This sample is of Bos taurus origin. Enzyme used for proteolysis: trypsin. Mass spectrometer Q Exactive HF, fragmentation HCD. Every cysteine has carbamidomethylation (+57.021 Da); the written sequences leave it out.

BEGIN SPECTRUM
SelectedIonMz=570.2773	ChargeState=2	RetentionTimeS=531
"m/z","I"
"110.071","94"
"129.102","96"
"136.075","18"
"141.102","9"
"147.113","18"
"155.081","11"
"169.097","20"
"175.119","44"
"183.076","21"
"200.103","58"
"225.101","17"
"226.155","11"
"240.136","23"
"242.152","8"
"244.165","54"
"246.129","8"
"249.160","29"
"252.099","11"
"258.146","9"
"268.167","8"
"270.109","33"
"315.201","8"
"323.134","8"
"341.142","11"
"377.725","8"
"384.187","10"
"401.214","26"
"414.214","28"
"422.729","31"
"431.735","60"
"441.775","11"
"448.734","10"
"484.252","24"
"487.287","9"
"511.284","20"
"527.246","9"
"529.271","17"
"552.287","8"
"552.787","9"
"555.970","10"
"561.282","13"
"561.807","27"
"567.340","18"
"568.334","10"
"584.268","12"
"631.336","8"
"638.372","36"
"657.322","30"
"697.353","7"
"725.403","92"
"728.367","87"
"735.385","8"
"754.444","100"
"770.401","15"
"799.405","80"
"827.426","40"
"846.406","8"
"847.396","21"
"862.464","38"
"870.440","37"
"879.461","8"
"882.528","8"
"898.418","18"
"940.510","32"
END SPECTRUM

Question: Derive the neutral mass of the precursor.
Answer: From (m/z − 1.00728) × 2 we get 1138.540 Da.

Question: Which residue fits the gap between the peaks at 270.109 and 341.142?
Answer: The observed gap, 71.033, agrees with the residue mass of alanine (A), 71.037.

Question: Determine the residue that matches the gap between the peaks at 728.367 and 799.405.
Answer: The separation is 71.038, consistent with alanine (A) at residue mass 71.037.

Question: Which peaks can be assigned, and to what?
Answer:
y1 +R	175.12
y3 +PE	401.21
y4 +Q	529.27
y6 +AQ	728.37
y7 +A	799.41
y8 +A	870.44
y9^2+ +P	484.25
b3 +DGP	270.11
b4 +A	341.14
y3-NH3	384.19
b3-H2O	252.10
b4-H2O	323.13

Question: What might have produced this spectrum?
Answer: DGPAAAQQPER (0.99)
Likely interfering peptide: YIHSAGVVHR/2 at m/z 569.81, with b3 414.21, y6 638.37, y7 725.40, y8 862.46